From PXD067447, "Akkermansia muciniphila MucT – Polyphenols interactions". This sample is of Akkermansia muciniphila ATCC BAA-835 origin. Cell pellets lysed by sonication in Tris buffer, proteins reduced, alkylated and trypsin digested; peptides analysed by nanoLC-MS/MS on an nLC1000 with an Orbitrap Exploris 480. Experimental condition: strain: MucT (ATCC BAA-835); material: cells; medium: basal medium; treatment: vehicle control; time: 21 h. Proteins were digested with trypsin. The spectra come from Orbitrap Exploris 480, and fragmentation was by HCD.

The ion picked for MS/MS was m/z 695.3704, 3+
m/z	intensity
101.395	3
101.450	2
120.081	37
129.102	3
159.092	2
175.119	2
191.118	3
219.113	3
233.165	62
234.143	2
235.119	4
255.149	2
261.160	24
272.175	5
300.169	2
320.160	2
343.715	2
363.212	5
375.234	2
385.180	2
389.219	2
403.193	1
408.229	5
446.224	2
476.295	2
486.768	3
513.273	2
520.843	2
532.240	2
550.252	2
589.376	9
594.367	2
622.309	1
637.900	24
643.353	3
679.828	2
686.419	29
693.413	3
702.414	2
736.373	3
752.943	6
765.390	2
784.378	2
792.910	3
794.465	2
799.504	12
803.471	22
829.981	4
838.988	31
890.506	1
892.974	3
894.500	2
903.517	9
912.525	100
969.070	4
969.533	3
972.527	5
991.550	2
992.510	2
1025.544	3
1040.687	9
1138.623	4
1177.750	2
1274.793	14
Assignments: y1-H2O 129.102, imm(W) 159.092, y2 234.143, a2 272.175, b2 300.169, y4 446.224, y11++ 622.309, y12++ 679.828, y13++ 736.373, y14++ 792.910, y16++ 892.974
Best hit: WLTVILDEGQQIKNPDSK
Confidence: fairly high
PTMs: none
Monoisotopic mass: 2083.0950 Da
Backbone bonds with an ion: 7 of 17
Source protein: Non-specific serine/threonine protein kinase (Amuc_1769, B2UMN1)
Organism: Akkermansia muciniphila
Neutral mass: 2083.089 Da